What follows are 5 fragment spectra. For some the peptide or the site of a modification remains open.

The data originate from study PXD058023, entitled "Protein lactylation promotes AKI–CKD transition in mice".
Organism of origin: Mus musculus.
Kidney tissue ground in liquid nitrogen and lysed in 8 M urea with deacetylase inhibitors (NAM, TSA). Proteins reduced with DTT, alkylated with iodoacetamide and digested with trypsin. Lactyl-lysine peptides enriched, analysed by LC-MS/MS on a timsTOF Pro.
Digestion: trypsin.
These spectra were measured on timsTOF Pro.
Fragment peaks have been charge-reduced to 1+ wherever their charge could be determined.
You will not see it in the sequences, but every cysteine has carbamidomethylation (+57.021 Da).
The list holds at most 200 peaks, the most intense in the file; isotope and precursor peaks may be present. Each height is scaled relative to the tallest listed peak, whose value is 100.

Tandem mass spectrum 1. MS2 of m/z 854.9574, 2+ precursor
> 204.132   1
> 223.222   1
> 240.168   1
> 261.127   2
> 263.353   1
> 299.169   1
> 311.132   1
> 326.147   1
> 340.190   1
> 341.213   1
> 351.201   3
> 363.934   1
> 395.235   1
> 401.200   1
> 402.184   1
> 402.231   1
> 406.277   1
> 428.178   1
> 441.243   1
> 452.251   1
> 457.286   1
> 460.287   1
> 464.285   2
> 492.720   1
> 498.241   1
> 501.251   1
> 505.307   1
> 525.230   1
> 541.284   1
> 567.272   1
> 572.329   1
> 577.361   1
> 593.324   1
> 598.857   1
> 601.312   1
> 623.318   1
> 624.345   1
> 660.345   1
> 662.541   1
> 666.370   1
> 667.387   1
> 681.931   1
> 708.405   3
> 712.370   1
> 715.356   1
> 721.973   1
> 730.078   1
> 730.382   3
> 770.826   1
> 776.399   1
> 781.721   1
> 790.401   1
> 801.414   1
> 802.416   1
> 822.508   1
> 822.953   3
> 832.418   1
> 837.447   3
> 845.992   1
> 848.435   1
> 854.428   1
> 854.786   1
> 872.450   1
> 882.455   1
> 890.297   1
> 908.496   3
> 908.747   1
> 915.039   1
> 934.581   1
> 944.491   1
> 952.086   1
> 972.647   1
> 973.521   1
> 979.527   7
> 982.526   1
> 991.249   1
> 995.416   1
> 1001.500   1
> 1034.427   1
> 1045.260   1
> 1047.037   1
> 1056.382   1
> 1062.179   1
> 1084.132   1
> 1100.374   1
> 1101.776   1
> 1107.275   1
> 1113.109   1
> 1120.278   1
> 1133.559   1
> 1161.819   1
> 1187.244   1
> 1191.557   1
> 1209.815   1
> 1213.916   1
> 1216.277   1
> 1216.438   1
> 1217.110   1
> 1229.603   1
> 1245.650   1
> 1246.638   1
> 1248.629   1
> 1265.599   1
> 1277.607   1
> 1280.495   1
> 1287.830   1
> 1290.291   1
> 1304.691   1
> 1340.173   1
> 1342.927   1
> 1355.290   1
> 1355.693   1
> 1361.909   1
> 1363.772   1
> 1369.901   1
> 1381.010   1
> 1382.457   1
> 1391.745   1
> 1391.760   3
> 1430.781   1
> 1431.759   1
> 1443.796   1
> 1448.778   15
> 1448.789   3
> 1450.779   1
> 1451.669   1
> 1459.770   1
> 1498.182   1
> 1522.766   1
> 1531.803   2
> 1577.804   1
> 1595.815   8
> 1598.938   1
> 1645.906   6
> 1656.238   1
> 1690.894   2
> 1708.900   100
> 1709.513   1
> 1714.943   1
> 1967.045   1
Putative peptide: IM(+15.99)GPTK(+86.04)AAEMLLFGK
Reliability: probable, 90%
Backbone bonds with an ion: 11 of 14; Source protein: Enoyl-CoA delta isomerase 3, peroxisomal (Eci3, Q78JN3); Residues the ladder does not order: P4-K6, G14-K15
Identified fragments:
204.132 y2
351.201 y3
464.285 y4
577.361 y5
708.405 y6
837.447 y7
908.496 y8
979.527 y9
1391.760 y12
1448.778 y13
1595.815 y14
261.127 b2
730.382 b6
801.414 b7
872.450 b8
1001.500 b9
501.251 b9++
623.318 b11++
1430.781 y13-H2O
1431.759 y13-NH3
1577.804 y14-H2O
452.251 b5-CH4SO
498.241 b5-H2O
712.370 b6-H2O
822.953 parent-CH4SO++
1708.900 parent

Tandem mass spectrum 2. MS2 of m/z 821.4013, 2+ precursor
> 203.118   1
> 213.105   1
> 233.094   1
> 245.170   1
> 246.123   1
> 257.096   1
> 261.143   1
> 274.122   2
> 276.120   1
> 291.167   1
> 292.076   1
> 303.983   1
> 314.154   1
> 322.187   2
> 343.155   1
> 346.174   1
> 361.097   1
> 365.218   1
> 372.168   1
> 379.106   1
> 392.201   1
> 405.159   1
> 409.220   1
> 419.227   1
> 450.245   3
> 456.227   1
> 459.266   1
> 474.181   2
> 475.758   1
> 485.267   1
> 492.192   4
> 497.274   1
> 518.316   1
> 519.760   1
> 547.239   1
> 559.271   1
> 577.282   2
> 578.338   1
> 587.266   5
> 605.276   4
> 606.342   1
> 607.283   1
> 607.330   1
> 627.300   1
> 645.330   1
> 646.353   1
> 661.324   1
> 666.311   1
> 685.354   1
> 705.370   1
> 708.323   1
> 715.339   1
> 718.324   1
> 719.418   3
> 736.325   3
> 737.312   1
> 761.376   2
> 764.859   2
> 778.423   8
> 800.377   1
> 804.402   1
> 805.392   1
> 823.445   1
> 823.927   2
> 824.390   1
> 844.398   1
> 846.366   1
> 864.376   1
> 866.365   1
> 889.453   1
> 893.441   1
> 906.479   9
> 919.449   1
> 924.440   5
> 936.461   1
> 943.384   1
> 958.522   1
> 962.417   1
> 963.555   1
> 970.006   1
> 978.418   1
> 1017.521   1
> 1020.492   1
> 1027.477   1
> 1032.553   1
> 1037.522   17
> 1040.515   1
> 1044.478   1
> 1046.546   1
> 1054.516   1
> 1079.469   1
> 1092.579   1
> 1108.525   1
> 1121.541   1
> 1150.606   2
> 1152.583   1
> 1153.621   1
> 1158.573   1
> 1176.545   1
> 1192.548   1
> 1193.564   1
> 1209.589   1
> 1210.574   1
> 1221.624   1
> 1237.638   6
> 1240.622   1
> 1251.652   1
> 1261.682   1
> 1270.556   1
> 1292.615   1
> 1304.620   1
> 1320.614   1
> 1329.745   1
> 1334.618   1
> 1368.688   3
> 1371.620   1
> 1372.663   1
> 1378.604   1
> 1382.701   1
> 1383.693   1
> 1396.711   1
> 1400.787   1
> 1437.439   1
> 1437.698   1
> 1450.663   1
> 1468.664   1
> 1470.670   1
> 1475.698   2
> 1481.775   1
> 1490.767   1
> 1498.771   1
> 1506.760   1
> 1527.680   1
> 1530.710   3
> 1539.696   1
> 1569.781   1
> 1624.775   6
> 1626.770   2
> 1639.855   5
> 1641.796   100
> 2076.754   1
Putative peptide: LCMSLMQNK(+86.04)QFR
Reliability: probable, 90%
Backbone bonds with an ion: 10 of 11; Source protein: 26S proteasome non-ATPase regulatory subunit 1 (Psmd1, Q3TXS7); Residues the ladder does not order: F11-R12
Identified fragments:
322.187 y2
450.245 y3
778.423 y5
906.479 y6
1037.522 y7
1150.606 y8
1237.638 y9
1368.688 y10
764.859 y11++
274.122 b2
405.159 b3
492.192 b4
605.276 b5
736.325 b6
864.376 b7
978.418 b8
1192.548 b9
1320.614 b10
889.453 y6-NH3
1020.492 y7-NH3
474.181 b4-H2O
587.266 b5-H2O
846.366 b7-H2O
1450.663 b11-NH3
246.123 a2
577.282 a5
708.323 a6
1292.615 a10
1641.796 parent

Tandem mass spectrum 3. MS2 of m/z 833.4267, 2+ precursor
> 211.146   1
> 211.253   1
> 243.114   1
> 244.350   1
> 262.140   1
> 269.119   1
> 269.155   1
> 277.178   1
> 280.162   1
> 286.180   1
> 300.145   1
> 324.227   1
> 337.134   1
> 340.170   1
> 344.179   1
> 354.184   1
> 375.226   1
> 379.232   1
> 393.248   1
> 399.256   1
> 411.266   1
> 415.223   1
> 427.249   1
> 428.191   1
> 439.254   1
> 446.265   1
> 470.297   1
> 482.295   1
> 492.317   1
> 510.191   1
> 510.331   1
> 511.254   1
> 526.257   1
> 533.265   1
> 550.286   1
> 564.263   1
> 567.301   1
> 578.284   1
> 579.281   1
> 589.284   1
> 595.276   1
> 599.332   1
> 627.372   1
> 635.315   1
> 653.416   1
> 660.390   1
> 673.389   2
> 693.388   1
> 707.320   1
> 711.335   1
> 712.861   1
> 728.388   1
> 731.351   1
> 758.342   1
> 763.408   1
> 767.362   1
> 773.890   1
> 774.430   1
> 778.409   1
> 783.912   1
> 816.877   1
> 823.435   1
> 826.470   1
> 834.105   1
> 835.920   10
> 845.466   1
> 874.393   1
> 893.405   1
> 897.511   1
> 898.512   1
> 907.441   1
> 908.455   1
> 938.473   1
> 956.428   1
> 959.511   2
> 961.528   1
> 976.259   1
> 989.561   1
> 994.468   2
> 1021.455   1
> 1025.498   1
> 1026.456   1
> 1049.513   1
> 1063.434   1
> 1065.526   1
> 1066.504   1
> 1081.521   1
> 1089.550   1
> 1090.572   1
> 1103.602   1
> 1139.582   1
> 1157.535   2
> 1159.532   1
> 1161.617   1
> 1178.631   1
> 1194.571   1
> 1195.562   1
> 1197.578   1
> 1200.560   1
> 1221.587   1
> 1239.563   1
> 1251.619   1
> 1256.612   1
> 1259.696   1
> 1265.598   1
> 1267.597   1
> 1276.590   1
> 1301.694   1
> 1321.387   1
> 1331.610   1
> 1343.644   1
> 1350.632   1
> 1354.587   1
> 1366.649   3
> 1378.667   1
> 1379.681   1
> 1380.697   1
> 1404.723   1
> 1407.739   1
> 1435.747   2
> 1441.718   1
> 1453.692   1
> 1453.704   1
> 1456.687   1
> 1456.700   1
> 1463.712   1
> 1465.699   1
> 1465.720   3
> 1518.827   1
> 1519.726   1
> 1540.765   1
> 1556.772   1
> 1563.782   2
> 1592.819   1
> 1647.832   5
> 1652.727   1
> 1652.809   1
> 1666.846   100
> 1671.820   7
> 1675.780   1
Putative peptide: SLVDYENANK(+86.04)ALDK
Reliability: unlikely, 30%
Alternative assignments: SLVDYENANKALDK(+86.04) (unlikely, 10%); other (possible, 60%)
Identified fragments (best match):
262.140 y2
375.226 y3
446.265 y4
660.390 y5
774.430 y6
845.466 y7
959.511 y8
1251.619 y10
1366.649 y11
1465.720 y12
415.223 b4
578.284 b5
707.320 b6
1404.723 b12
1519.726 b13
874.393 b8-H2O
550.286 a5

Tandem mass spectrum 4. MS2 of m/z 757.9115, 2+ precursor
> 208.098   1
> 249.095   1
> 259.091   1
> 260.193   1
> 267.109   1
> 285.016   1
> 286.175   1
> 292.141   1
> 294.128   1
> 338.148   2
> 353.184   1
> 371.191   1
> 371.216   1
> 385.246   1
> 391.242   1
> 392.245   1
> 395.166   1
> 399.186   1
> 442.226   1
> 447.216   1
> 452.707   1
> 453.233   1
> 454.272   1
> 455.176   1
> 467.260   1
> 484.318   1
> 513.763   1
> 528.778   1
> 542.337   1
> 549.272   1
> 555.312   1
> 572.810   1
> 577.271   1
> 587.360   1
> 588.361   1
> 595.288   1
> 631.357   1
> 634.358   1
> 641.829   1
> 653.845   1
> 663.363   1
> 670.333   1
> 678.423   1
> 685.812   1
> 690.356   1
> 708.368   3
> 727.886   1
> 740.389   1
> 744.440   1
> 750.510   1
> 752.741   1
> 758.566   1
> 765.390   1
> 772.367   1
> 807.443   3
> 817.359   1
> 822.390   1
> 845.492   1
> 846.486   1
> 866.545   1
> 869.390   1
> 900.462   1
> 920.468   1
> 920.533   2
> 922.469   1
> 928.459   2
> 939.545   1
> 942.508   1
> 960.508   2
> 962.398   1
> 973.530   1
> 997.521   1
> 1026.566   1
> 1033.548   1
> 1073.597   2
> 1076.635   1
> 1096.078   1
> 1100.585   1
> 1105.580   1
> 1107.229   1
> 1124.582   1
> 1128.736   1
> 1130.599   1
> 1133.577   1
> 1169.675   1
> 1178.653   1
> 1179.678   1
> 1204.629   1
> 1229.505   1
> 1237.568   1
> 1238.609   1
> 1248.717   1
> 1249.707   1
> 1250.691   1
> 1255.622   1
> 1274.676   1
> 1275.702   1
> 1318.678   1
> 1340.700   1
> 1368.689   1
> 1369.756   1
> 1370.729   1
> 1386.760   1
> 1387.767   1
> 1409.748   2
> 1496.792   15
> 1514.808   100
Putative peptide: EHAGK(+72.02)IGYPVMIK
Reliability: possible, 40%
Alternative assignments: other (possible, 60%)
Identified fragments:
391.242 y3
587.360 y5
807.443 y7
920.533 y8
1248.717 y11
267.109 b2
338.148 b3
395.166 b4
595.288 b5
708.368 b6
765.390 b7
928.459 b8
1124.582 b10
1255.622 b11
577.271 b5-H2O
690.356 b6-H2O
900.462 a8
1514.808 parent

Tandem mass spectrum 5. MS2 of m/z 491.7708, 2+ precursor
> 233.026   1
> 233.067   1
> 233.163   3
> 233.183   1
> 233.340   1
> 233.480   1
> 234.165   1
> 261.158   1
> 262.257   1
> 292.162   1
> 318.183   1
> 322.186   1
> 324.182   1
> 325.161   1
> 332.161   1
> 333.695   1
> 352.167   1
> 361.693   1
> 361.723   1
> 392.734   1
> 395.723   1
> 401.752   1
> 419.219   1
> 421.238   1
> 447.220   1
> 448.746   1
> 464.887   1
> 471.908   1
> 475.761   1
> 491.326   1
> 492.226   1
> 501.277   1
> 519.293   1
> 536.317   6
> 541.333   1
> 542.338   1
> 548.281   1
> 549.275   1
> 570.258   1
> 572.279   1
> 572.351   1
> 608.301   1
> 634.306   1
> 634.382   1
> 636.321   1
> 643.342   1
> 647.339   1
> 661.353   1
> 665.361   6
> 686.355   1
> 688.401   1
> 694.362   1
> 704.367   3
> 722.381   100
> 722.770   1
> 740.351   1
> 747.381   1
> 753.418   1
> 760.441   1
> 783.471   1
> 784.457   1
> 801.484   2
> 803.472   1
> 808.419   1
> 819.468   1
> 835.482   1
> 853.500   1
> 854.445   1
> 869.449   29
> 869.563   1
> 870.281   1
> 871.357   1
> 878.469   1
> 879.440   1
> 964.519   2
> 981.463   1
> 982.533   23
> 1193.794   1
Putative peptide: LFGEK(+86.04)FR
Reliability: probable, 90%
Backbone bonds with an ion: 6 of 6; Source protein: Leukotriene A-4 hydrolase (Lta4h, P24527); Residues the ladder does not order: none
Identified fragments:
322.186 y2
536.317 y3
665.361 y4
722.381 y5
361.693 y5++
869.449 y6
261.158 b2
318.183 b3
447.220 b4
661.353 b5
808.419 b6
519.293 y3-NH3
704.367 y5-H2O
643.342 b5-H2O
233.163 a2
982.533 parent